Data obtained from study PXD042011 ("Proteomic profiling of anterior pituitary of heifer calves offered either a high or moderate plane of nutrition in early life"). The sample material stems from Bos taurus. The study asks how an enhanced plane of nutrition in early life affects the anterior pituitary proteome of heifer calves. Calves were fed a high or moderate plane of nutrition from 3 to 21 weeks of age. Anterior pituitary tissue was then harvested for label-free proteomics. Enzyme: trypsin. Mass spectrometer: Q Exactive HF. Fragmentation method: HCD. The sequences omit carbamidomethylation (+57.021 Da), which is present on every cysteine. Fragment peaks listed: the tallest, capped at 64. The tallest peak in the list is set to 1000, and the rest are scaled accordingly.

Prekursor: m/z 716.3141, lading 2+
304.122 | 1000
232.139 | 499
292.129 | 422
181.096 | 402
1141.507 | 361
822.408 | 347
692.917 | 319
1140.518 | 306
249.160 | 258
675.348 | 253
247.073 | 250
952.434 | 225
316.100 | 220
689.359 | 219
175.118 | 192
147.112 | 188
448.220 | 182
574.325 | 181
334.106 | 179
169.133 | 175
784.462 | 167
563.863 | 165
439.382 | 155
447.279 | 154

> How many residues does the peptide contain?
Residue count: 12.

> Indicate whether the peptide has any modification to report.
None to report.

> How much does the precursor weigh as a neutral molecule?
A neutral mass of 1430.614 Da follows from (m/z − 1.00728) × 2.

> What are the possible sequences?
MDSFEFQVTDGR
Confidence: very high

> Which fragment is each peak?
175.118: y1; 232.139: y2; 247.073: b2; 316.100: b3-18; 334.106: b3; 448.220: y4; 675.348: y6; 822.408: y7

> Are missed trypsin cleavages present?
No, none.

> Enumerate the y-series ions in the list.
y1, y2, y4, y6 and y7.

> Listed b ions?
b2 and b3.